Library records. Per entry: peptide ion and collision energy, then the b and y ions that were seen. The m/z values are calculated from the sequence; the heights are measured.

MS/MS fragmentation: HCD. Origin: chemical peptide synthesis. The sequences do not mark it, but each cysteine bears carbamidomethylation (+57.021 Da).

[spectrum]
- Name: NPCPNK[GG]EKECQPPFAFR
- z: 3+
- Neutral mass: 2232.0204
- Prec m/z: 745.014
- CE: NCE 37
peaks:
175.119 28 <y1>
212.103 11 <b2>
322.187 4 <y2>
367.703 12 <y6++>
372.134 9 <b3>
393.224 8 <y3>
540.293 9 <y4>
637.346 46 <y5>
734.398 100 <y6>
825.906 9 <y12++>
862.457 14 <y7>
931.454 24 <y14++>
1022.488 18 <y8>
1151.530 20 <y9>
1279.625 11 <y10>
1408.668 5 <y11>

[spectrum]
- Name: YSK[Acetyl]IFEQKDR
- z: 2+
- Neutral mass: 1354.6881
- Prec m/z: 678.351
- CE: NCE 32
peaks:
175.119 16 <y1>
251.103 6 <b2>
290.146 6 <y2>
411.709 2 <y6++>
418.241 6 <y3>
421.208 31 <b3>
468.251 2 <y7++>
534.292 7 <b4>
546.299 16 <y4>
553.304 29 <y8++>
596.820 41 <y9++>
675.342 27 <y5>
822.410 100 <y6>
935.495 65 <y7>
1105.600 17 <y8>
1192.632 11 <y9>

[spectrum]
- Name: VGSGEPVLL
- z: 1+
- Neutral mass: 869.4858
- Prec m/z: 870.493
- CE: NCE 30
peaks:
132.102 5 <y1>
244.129 5 <b3>
245.186 32 <y2>
344.254 5 <y3>
430.193 29 <b5>
441.307 100 <y4>
527.246 18 <b6>
626.314 40 <b7>
739.398 26 <b8>

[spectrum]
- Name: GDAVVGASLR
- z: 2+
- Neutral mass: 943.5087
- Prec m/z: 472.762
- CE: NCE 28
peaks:
173.056 4 <b2>
175.119 3 <y1>
244.093 44 <b3>
288.203 1 <y2>
301.685 3 <y6++>
343.161 28 <b4>
375.235 4 <y3>
442.230 6 <b5>
446.272 7 <y4>
503.294 81 <y5>
602.362 100 <y6>
701.430 11 <y7>
772.468 4 <y8>

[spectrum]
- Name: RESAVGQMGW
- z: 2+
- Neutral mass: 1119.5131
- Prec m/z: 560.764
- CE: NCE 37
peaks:
205.097 69 <y1>
262.119 85 <y2>
272.148 2 <b5++>
286.151 4 <b2>
300.659 5 <b6++>
373.183 4 <b3>
393.159 10 <y3>
430.208 1 <b8++>
444.220 23 <b4>
543.289 54 <b5>
600.310 31 <b6>
728.369 100 <b7>
859.409 29 <b8>
916.431 43 <b9>

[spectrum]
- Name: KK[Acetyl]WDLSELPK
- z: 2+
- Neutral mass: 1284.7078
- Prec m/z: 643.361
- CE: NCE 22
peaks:
147.113 2 <y1>
244.166 100 <y2>
299.208 34 <b2>
357.203 2 <b5++>
357.250 23 <y3>
485.287 9 <b3>
486.292 2 <y4>
573.324 10 <y5>
579.314 68 <y9++>
600.314 31 <b4>
686.408 31 <y6>
713.398 8 <b5>
800.430 2 <b6>
801.435 15 <y7>
929.473 22 <b7>
987.515 50 <y8>
1042.557 81 <b8>
1157.620 66 <y9>